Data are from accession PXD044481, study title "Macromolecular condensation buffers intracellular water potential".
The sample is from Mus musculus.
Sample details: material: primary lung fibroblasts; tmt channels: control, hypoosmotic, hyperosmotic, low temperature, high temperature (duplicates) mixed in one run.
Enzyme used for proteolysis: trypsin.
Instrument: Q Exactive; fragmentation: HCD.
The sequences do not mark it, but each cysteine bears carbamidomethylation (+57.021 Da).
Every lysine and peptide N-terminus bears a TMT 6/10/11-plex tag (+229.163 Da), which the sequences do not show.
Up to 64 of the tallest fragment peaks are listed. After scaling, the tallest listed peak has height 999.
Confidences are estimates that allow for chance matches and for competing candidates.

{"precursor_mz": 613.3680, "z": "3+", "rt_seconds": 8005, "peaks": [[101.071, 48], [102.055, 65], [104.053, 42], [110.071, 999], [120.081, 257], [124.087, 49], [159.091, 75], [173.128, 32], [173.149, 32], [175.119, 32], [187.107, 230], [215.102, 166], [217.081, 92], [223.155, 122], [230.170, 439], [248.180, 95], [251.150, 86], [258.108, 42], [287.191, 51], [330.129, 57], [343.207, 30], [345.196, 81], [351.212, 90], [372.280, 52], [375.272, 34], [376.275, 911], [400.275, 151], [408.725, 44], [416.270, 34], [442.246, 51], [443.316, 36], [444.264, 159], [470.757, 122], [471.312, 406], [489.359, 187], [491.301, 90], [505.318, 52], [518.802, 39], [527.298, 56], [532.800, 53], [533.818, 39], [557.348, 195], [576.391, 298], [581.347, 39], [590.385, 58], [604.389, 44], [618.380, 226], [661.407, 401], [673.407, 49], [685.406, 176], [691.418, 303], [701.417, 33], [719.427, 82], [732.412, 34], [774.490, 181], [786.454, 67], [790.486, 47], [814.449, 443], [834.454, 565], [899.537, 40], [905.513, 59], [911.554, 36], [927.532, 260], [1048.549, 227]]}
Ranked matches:
1. DVIQELHIGLDK, probable
Modified residues: only the fixed ones | Molecular formula: C77[13C]8H142N18[15N]2O24 | Calculated monoisotopic mass: 1837.0715 Da | Intensity explained: 52% | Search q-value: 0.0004 | Source protein: SH3 domain-binding protein 4 (Sh3bp4, Q921I6) | Taxon: Mus musculus
Ion assignments:
110.071  Imm-H
376.275  y1
814.449  b5
230.170  tag ion
661.407  y4
927.532  b6
557.348  b3
774.490  y5
685.406  b4
444.264  b2
223.155  int(LH-CO)
491.301  y2
251.150  int(LH)
345.196  b1
786.454  a5
102.055  Imm-E
532.800  b7(2+)
101.071  Imm-Q
604.389  y3
258.108  int(QE)
899.537  a6
911.554  y6
416.270  a2